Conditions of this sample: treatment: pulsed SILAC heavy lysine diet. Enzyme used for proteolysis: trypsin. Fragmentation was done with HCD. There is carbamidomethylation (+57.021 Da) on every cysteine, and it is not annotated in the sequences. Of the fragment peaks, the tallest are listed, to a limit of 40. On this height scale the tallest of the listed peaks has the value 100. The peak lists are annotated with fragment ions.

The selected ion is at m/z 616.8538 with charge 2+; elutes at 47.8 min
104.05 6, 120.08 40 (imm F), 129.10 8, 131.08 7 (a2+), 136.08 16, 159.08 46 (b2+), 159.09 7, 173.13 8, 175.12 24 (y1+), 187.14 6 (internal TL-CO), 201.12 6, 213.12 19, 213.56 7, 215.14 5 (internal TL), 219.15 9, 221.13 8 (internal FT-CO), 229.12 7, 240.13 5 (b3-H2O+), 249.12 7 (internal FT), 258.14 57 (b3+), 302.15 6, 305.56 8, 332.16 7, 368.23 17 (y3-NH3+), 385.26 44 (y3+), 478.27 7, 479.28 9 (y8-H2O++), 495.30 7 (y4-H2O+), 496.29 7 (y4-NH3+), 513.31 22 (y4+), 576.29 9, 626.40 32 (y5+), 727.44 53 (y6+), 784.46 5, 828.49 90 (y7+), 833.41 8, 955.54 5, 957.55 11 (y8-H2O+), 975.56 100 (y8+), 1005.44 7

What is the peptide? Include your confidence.
TGVFTTLQPLR
Assignment confidence: almost certain